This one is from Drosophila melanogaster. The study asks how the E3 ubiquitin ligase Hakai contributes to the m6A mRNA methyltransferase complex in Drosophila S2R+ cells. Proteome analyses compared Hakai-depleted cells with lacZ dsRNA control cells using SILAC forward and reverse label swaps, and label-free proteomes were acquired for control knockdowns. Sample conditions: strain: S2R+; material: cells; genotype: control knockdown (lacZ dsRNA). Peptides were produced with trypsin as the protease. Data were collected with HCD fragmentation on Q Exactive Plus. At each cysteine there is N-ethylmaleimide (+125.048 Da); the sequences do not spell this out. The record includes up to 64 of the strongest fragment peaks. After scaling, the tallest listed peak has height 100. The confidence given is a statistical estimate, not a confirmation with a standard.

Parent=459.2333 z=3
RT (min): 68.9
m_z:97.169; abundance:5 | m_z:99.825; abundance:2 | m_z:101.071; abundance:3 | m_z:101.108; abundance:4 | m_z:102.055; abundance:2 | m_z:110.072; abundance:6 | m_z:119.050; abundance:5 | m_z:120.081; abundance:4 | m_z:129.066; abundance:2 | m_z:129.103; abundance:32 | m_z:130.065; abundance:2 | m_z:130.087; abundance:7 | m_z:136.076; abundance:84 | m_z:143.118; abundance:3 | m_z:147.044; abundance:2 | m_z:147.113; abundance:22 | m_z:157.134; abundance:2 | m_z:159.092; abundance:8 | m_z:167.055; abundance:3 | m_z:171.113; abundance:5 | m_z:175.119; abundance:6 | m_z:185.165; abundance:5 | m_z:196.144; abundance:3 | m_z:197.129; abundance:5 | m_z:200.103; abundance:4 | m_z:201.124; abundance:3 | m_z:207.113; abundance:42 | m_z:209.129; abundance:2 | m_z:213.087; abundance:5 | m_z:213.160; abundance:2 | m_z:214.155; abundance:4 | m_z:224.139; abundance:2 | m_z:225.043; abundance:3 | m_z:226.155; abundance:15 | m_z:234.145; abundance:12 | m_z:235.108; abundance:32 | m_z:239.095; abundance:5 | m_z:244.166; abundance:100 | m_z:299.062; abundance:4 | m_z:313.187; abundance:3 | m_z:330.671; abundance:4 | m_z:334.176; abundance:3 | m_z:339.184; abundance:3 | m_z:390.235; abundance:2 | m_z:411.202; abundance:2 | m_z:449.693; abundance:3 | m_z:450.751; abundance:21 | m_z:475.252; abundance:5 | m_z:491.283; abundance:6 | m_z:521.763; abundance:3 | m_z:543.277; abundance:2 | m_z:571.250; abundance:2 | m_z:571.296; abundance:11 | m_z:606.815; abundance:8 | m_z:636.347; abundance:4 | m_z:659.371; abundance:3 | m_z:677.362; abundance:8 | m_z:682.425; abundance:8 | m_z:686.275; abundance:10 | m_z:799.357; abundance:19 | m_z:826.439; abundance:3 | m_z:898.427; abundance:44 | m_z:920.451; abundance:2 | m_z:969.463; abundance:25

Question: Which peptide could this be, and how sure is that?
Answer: YAVLDRDSPDPK
Probability correct: 99%
Close rivals: -

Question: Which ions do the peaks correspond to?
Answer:
147.113	y1
244.166	y2
543.277	y5
521.763	y9^2
571.296	y10^2
606.815	y11^2
235.108	b2
334.176	b3
920.451	b8
129.103	y1-H2O
130.087	y1-NH3
226.155	y2-H2O
207.113	a2
143.118	int. AV-CO
171.113	int. AV
185.165	int. VL-CO
213.087	int. PD
213.160	int. VL
101.108	imm. K
136.076	imm. Y

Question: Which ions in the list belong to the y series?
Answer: y1, y2, y5, y9, y10 and y11.

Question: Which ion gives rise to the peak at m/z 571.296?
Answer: The peak at m/z 571.296 is assigned to y10^2, which represents the last 10 residues (VLDRDSPDPK), charge 2+.

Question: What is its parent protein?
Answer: Inositol hexakisphosphate and diphosphoinositol-pentakisphosphate kinase (l(1)G0196, Q9VR59), residues 174 to 185.

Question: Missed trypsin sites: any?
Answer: 1 (after R6).